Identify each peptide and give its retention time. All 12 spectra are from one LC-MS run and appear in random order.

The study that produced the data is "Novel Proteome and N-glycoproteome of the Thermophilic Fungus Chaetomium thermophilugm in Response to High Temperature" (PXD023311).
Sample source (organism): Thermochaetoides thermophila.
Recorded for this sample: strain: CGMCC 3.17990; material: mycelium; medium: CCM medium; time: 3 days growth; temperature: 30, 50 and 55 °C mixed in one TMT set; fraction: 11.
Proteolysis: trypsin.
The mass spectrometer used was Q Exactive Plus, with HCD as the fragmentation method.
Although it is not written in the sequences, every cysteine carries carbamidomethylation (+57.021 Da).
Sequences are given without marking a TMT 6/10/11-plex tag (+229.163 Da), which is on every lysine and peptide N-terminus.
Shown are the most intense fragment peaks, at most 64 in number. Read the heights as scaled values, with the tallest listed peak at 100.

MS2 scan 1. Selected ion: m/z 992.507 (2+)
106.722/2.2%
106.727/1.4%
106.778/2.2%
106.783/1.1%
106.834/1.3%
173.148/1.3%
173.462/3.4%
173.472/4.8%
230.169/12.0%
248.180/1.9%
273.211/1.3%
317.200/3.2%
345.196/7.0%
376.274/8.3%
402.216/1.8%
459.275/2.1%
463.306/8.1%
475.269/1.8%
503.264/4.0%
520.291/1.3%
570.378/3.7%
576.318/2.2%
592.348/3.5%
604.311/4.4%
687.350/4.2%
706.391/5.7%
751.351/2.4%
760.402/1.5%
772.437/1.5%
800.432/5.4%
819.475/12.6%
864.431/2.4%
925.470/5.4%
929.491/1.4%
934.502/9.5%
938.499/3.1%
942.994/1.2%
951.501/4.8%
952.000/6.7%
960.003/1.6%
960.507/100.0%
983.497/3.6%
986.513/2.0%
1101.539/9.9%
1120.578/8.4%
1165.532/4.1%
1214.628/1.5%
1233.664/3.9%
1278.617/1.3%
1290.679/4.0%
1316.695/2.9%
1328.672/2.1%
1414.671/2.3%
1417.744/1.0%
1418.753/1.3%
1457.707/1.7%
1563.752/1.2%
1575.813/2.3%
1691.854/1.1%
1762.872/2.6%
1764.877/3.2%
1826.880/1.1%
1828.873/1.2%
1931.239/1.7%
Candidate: DGTTM[+15.9949]LWDLNESK (secure, 99%)
Ions assigned: 960.507: prec-CH4SO^2 | 819.475: y5 | 230.169: intact tag | 1101.539: b8-CH4SO | 934.502: y6 | 1120.578: y7 | 376.274: y1 | 463.306: y2 | 345.196: b1 | 706.391: y4 | 800.432: b6-CH4SO | 604.311: b4 | 687.350: b5-CH4SO | 1165.532: b8 | 503.264: b3 | 1233.664: y8 | 983.497: prec-H2O^2 | 592.348: y3 | 317.200: a1 | 1316.695: y9-CH4SO | 751.351: b5 | 864.431: b6 | 1575.813: y12-CH4SO | 576.318: a4 | 986.513: b7-CH4SO | 475.269: a3 | 402.216: b2 | 1457.707: b11-CH4SO | 1214.628: b9-CH4SO | 1418.753: y10-CH4SO iso1 | 1278.617: b9 | 1417.744: y10-CH4SO
RT (min): 25.3

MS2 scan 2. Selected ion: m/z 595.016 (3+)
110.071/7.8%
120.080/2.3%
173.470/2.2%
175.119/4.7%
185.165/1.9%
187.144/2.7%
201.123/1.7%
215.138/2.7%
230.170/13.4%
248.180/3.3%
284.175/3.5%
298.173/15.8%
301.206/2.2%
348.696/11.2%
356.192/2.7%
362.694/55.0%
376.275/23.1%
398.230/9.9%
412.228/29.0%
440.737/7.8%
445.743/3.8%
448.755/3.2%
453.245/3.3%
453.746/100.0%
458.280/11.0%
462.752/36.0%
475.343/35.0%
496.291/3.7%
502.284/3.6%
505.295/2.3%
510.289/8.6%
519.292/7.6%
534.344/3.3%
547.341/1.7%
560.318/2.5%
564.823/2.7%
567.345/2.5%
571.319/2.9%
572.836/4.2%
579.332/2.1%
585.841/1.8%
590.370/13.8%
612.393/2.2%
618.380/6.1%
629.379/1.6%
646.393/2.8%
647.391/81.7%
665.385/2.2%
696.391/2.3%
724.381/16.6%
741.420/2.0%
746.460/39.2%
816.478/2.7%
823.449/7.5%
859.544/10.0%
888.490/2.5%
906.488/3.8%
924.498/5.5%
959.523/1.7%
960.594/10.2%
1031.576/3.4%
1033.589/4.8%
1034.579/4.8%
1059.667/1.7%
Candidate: VEHEVTLVGDVK (secure, 99%)
Ions assigned: 453.746: b6-H2O^2 | 647.391: y4 | 362.694: b4^2 | 746.460: y5 | 462.752: b6^2 | 475.343: y2 | 412.228: b5^2 | 376.275: y1 | 724.381: b4 | 298.173: b3^2 | 590.370: y3 | 230.170: intact tag | 458.280: b2 | 960.594: y7 | 859.544: y6 | 510.289: b7-H2O^2 | 110.071: imm H | 519.292: b7^2 | 823.449: b5 | 924.498: b6 | 906.488: b6-H2O | 215.138: TL internal | 187.144: TL-CO internal | 567.345: a3 | 696.391: a4 | 201.123: VT internal | 1059.667: y8 | 629.379: y4-H2O
RT (min): 19.1

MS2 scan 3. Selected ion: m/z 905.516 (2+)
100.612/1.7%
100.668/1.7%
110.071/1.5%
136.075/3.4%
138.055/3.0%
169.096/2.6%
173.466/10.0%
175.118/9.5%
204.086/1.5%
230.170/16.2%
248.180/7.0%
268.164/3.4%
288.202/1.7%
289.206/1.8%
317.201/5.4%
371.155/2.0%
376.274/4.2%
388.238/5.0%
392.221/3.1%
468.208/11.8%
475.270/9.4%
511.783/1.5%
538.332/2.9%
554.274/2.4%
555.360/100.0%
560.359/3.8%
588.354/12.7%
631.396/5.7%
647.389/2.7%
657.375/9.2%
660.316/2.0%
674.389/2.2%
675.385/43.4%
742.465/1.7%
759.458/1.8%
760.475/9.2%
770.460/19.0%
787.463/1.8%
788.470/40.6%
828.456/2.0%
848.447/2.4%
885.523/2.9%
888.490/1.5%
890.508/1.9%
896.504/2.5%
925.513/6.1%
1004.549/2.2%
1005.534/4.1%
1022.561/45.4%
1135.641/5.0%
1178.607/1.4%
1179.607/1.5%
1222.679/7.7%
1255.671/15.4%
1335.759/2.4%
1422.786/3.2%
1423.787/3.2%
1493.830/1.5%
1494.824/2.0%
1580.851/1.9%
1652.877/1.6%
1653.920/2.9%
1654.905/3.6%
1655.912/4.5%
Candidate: SASLSLPPGTDPAVIR (secure, 99%)
Ions assigned: 555.360: y5 | 1022.561: y10 | 675.385: b5 | 788.470: b6 | 770.460: b6-H2O | 230.170: intact tag | 1255.671: b11 | 588.354: b4 | 468.208: PPGTD internal | 175.118: y1 | 475.270: b3 | 657.375: b5-H2O | 760.475: a6 | 1222.679: y12 | 925.513: y9 | 317.201: b1 | 1135.641: y11 | 388.238: b2 | 1005.534: y10-NH3 | 560.359: a4 | 268.164: PAV internal | 1423.787: y14 iso1 | 1422.786: y14 | 885.523: b7 | 538.332: y5-NH3 | 647.389: a5 | 169.096: PA internal | 896.504: prec-H2O^2 | 1335.759: y13 | 1004.549: y10-H2O | 1494.824: y15 iso1 | 828.456: y8 | 371.155: PGTD internal | 289.206: a1 | 288.202: y2 | 1493.830: y15 | 511.783: y10^2
RT (min): 23.1

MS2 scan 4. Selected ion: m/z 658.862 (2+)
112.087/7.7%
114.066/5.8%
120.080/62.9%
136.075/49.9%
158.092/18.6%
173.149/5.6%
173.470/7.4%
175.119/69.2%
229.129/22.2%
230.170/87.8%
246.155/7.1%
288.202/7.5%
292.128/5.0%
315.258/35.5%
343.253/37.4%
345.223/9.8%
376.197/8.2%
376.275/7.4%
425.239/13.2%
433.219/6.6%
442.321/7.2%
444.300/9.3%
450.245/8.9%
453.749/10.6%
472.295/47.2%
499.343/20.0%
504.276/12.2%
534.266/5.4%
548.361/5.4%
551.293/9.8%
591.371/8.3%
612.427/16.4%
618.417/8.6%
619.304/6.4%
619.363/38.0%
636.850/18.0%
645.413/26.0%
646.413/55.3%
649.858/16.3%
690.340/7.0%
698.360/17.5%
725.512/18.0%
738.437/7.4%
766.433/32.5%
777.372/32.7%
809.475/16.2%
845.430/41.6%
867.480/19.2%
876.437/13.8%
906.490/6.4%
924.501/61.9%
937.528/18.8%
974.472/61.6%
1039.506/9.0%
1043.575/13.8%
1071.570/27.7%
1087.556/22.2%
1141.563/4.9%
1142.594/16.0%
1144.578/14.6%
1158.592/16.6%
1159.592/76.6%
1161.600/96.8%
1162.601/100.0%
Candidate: IEFFTGFAR (secure, 99%)
Ions assigned: 230.170: intact tag | 175.119: y1 | 120.080: imm F | 924.501: b6 | 974.472: y8 | 472.295: b2 | 845.430: y7 | 619.363: b3 | 343.253: b1 | 315.258: a1 | 766.433: b4 | 1071.570: b7 | 229.129: y2-NH3 | 867.480: b5 | 158.092: y1-NH3 | 698.360: y6 | 649.858: prec-H2O^2 | 1043.575: a7 | 551.293: y5 | 444.300: a2 | 450.245: y4 | 591.371: a3 | 376.197: y3-NH3 | 112.087: imm R-NH3 | 738.437: a4 | 246.155: y2 | 433.219: y4-NH3 | 906.490: b6-H2O | 534.266: y5-NH3
RT (min): 32.7

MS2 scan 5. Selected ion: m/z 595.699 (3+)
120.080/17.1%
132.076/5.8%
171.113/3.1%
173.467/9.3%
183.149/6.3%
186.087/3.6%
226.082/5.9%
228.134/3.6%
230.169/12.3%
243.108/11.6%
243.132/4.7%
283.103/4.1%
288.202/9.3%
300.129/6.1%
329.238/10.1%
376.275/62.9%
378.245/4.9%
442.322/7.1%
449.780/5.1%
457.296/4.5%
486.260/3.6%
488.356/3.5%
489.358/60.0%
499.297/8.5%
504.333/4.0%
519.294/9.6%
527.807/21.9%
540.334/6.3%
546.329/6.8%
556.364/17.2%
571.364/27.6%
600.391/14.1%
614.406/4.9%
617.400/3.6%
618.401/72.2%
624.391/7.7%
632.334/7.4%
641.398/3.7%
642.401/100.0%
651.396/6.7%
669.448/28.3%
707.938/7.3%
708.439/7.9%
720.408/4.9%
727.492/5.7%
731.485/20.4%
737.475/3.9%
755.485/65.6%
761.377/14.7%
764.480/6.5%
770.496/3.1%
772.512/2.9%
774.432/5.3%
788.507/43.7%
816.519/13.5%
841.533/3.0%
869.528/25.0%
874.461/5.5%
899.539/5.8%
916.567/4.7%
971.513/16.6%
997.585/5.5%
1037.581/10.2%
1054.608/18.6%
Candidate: VLEAINQGLELK (secure, 99%)
Ions assigned: 642.401: b4 | 618.401: y3 | 755.485: b5 | 376.275: y1 | 489.358: y2 | 788.507: y5 | 571.364: b3 | 869.528: b6 | 731.485: y4 | 1054.608: b8 | 600.391: y3-H2O | 230.169: intact tag | 243.108: NQ internal | 1037.581: b8-NH3 | 329.238: b1 | 624.391: b4-H2O | 442.322: b2 | 300.129: NQG internal | 899.539: y6-NH3 | 727.492: a5 | 997.585: b7 | 449.780: y6-H2O^2 | 614.406: a4 | 916.567: y6 | 243.132: LE internal | 737.475: b5-H2O | 186.087: QG internal | 228.134: IN internal | 171.113: GL internal | 770.496: y5-H2O | 841.533: a6
RT (min): 32.5

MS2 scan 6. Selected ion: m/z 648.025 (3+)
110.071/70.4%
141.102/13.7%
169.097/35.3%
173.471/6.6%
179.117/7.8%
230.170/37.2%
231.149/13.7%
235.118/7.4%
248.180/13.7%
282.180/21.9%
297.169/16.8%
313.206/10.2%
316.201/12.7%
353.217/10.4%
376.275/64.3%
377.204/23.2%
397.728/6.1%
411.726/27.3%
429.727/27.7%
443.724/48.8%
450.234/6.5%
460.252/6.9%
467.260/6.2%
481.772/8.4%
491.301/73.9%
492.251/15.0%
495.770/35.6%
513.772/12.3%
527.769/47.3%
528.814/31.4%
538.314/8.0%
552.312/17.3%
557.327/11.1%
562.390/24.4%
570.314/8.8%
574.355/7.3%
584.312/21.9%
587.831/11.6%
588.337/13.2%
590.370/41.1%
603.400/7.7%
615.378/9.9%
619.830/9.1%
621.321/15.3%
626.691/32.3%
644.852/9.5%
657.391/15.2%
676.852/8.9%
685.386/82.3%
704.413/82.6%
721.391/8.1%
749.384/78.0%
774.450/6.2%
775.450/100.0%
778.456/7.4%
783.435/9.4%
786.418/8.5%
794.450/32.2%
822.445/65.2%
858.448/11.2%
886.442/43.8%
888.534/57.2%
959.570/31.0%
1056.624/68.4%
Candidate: M[+15.9949]PFQHPALANVDK (secure, 99%)
Ions assigned: 775.450: y5 | 704.413: y4 | 685.386: b4-CH4SO | 749.384: b4 | 491.301: y2 | 110.071: imm H | 1056.624: y8 | 822.445: b5-CH4SO | 376.275: y1 | 888.534: y6 | 443.724: b5^2 | 527.769: b7^2 | 886.442: b5 | 590.370: y3 | 230.170: intact tag | 169.097: PA internal | 626.691: prec-CH4SO^3 | 528.814: y8^2 | 959.570: y7 | 377.204: b1 | 282.180: PAL internal | 584.312: b8^2 | 621.321: b3 | 492.251: b6^2 | 141.102: PA-CO internal | 588.337: y9-H2O^2 | 858.448: a5 | 557.327: b3-CH4SO | 353.217: PALA internal | 783.435: y12^2 | 619.830: b9^2 | 676.852: b10^2 | 721.391: a4 | 235.118: HP internal | 467.260: PALAN internal
RT (min): 17.3

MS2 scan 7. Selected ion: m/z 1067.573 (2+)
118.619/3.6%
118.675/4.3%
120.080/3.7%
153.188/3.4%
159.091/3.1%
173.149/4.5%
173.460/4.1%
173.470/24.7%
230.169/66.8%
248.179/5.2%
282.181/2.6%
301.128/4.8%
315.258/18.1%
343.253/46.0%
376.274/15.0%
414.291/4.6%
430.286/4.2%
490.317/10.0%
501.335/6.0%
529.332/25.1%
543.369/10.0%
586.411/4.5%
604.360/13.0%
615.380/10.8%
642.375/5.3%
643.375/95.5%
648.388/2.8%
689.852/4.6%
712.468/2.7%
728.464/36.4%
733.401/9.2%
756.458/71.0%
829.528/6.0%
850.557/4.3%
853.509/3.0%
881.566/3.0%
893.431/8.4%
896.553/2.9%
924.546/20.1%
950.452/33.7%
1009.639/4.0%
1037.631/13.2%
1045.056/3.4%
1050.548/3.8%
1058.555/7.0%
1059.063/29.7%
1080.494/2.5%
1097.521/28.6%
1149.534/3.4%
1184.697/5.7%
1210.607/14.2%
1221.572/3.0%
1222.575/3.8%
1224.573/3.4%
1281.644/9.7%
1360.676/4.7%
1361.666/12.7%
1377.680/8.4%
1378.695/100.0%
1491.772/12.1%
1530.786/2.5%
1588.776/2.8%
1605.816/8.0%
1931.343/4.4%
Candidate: LWNLPALFGCENNK (secure, 99%)
Ions assigned: 1378.695: y10 | 643.375: b3 | 756.458: b4 | 230.169: intact tag | 343.253: b1 | 728.464: a4 | 950.452: y6 | 1059.063: prec-NH3^2 | 1097.521: y7 | 529.332: b2 | 924.546: b6 | 315.258: a1 | 376.274: y1 | 1210.607: y8 | 1037.631: b7 | 604.360: y3 | 1361.666: y10-NH3 | 1491.772: y11 | 615.380: a3 | 490.317: y2 | 1281.644: y9 | 733.401: y4 | 893.431: y5 | 1605.816: y12 | 501.335: a2 | 1184.697: b8 | 301.128: WN internal | 1360.676: y10-H2O | 689.852: y10^2 | 1009.639: a7 | 120.080: imm F | 159.091: imm W | 853.509: b5 | 896.553: a6 | 282.181: LPA internal | 1080.494: y7-NH3 | 1530.786: b11
RT (min): 35.1

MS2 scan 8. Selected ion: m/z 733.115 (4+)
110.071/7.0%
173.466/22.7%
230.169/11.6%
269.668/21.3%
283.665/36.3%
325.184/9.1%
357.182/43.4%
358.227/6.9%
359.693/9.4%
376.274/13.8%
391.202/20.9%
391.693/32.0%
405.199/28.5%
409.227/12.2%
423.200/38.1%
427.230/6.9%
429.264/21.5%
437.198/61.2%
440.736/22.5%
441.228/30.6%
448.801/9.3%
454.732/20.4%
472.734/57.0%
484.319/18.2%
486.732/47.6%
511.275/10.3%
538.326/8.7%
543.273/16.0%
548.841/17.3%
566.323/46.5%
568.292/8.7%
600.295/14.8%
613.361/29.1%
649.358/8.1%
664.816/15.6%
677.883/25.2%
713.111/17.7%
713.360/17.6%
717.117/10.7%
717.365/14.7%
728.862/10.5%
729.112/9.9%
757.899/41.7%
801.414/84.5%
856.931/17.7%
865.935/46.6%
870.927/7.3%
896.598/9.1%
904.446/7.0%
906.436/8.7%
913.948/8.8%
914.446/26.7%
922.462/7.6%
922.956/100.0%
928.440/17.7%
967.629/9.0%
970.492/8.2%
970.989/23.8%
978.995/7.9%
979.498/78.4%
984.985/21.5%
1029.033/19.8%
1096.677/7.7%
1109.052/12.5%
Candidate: QAHM[+15.9949]CVLNESCEEEAYKK (secure, 99%)
Ions assigned: 922.956: y11^2 | 801.414: y9^2 | 979.498: y12^2 | 437.198: b5^2 | 486.732: b6^2 | 865.935: y10^2 | 566.323: b3 | 357.182: b4^2 | 757.899: y8^2 | 283.665: b3^2 | 613.361: y6^2 | 914.446: y11-NH3^2 | 677.883: y7^2 | 970.989: y12-NH3^2 | 429.264: b2 | 1029.033: y13^2 | 484.319: y4^2 | 856.931: y10-H2O^2 | 713.360: b4 | 548.841: y5^2 | 543.273: b7^2 | 664.816: b9^2 | 600.295: b8^2 | 717.365: prec-CH4SO^4 iso1 | 376.274: y1 | 1109.052: y14^2 | 230.169: intact tag | 717.117: prec-CH4SO^4 | 728.862: prec-NH3^4 | 729.112: prec-NH3^4 iso1 | 448.801: y3^2 | 896.598: y3 | 967.629: y4 | 913.948: y11-H2O^2 | 538.326: a3 | 970.492: y12-H2O^2 | 649.358: b4-CH4SO | 1096.677: y5 | 110.071: imm H | 358.227: b1
RT (min): 13.9

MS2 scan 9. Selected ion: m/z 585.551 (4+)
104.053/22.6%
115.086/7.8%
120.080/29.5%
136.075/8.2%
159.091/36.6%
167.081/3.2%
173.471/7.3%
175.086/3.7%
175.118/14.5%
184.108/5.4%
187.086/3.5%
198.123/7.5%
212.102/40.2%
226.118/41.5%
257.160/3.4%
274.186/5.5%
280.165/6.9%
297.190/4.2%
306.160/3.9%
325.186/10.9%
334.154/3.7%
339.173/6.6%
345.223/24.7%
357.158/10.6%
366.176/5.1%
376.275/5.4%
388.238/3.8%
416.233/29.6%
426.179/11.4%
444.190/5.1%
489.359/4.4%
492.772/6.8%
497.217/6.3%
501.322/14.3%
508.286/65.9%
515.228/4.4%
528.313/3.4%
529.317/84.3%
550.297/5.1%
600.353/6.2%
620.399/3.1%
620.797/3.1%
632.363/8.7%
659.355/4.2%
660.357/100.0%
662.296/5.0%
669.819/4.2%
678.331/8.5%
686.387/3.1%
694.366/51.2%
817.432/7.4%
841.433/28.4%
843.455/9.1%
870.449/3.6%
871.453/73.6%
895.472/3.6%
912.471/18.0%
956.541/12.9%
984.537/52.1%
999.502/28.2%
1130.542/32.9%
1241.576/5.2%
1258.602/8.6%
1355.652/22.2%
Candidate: GEIMPNIPQMSAFWYAVR (secure, 99%)
Ions assigned: 660.357: b4 | 529.317: b3 | 871.453: b6 | 508.286: y4 | 984.537: b7 | 694.366: y5 | 226.118: PQ internal | 212.102: PN internal | 159.091: imm W | 1130.542: y9 | 416.233: b2 | 120.080: imm F | 841.433: y6 | 999.502: y8 | 345.223: y3 | 104.053: imm M | 1355.652: y11 | 912.471: y7 | 175.118: y1 | 501.322: a3 | 956.541: a7 | 325.186: PNI internal | 357.158: PQM internal | 843.455: a6 | 632.363: a4 | 1258.602: y10 | 678.331: y11^2 | 136.075: imm Y | 198.123: PQ-CO internal | 339.173: y5-NH3^2 | 497.217: FWY internal | 274.186: y2 | 184.108: PN-CO internal | 1241.576: y10-NH3 | 444.190: PQMS internal | 550.297: PNIPQ internal | 662.296: PQMSAF internal | 515.228: PQMSA internal | 669.819: y11-NH3^2 | 306.160: FW-CO internal | 388.238: a2 | 334.154: FW internal | 257.160: y2-NH3 | 620.797: y10-H2O^2
RT (min): 35.1

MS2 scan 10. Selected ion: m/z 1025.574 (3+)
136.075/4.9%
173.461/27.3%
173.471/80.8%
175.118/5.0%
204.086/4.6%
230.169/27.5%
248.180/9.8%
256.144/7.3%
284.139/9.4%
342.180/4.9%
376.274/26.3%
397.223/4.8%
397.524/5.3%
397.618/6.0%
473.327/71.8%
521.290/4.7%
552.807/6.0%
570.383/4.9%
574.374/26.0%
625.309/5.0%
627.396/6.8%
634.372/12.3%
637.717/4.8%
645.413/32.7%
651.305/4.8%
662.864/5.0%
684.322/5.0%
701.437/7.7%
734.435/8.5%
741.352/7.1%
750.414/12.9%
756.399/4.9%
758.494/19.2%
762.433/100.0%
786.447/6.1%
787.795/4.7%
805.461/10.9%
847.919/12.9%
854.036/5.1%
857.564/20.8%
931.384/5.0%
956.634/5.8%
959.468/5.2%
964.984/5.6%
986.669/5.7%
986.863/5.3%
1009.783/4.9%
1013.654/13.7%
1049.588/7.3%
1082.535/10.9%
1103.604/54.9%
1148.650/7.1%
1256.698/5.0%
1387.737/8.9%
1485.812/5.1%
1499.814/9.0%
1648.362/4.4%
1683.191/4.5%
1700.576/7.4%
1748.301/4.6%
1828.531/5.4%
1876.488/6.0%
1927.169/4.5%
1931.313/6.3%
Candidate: YQLQPPFPWISGAEFAGVVLATPK (secure, 99%)
Ions assigned: 762.433: b4 | 473.327: y2 | 1103.604: b7 | 645.413: y4 | 230.169: intact tag | 376.274: y1 | 574.374: y3 | 857.564: y6 | 758.494: y5 | 1013.654: y8 | 634.372: b3 | 284.139: PW internal | 1499.814: b10 | 734.435: a4 | 256.144: PW-CO internal | 627.396: y4-H2O | 956.634: y7 | 625.309: PPFPW internal | 342.180: PPF internal | 136.075: imm Y | 397.223: PWI internal | 521.290: b2
RT (min): 36.9

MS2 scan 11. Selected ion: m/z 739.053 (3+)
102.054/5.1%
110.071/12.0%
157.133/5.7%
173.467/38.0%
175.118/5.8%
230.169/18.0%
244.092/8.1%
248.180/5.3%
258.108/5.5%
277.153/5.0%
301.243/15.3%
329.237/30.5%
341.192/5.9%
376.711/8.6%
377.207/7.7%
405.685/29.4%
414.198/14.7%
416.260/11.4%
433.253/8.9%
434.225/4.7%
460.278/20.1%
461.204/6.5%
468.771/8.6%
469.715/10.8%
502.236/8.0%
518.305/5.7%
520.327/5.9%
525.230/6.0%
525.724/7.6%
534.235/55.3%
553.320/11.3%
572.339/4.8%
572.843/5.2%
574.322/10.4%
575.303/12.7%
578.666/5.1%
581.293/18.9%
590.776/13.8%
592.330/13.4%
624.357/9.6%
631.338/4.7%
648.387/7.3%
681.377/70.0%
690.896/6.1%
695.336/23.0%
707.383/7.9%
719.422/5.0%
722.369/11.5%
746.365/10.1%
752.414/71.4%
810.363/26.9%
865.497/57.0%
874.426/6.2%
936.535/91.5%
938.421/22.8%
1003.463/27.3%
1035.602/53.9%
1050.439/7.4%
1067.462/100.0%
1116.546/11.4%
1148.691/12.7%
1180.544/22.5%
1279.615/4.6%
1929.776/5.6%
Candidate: M[+15.9949]GFNDQEIVALAGAHALGR (secure, 99%)
Ions assigned: 1067.462: b7 | 936.535: y10 | 752.414: y8 | 681.377: y7 | 865.497: y9 | 1035.602: y11 | 1003.463: b7-CH4SO | 810.363: b5 | 695.336: b4 | 938.421: b6 | 1180.544: b8 | 581.293: b3 | 230.169: intact tag | 1148.691: y12 | 110.071: imm H | 416.260: y4 | 1116.546: b8-CH4SO | 553.320: y5 | 746.365: b5-CH4SO | 624.357: y6 | 433.253: y9^2 | 468.771: y10^2 | 376.711: y8^2 | 244.092: DQ internal | 377.207: b1 | 1050.439: b7-NH3 | 874.426: b6-CH4SO | 341.192: y7^2 | 175.118: y1 | 518.305: y11^2 | 258.108: QE internal | 102.054: imm E | 434.225: b2 | 631.338: b4-CH4SO | 1279.615: b9
RT (min): 27.8

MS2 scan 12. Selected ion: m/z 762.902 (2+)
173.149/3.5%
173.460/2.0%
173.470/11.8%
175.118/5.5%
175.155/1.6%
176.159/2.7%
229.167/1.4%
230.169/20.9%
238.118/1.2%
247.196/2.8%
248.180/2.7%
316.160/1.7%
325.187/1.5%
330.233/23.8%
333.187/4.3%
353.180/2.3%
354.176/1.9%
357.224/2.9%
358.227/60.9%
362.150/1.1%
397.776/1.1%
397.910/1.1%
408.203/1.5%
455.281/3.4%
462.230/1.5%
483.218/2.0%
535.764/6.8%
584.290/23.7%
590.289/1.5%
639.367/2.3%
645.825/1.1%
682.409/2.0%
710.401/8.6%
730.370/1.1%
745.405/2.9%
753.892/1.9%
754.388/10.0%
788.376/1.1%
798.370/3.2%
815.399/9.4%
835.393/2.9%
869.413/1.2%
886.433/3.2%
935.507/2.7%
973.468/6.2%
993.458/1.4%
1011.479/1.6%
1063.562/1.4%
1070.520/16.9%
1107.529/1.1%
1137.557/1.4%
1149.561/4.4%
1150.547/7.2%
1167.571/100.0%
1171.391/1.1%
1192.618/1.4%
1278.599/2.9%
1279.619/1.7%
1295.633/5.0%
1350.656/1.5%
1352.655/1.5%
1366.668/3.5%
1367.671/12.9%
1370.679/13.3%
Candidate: QPPSAPQQESAR (secure, 99%)
Ions assigned: 1167.571: y11 | 358.227: b1 | 330.233: a1 | 584.290: y11^2 | 230.169: intact tag | 1070.520: y10 | 754.388: prec-NH3^2 | 815.399: y7 | 710.401: b5 | 1150.547: y11-NH3 | 535.764: y10^2 | 973.468: y9 | 175.118: y1 | 1149.561: y11-H2O | 333.187: y3 | 455.281: b2 | 886.433: y8 | 798.370: y7-NH3 | 935.507: b7 | 639.367: b4 | 353.180: PPSA internal | 682.409: a5 | 483.218: PQQE internal | 753.892: prec-H2O^2 | 354.176: PQQ internal | 316.160: y3-NH3 | 408.203: y7^2 | 462.230: y4 | 590.289: y5 | 1063.562: b8 | 1192.618: b9 | 869.413: y8-NH3
RT (min): 8.2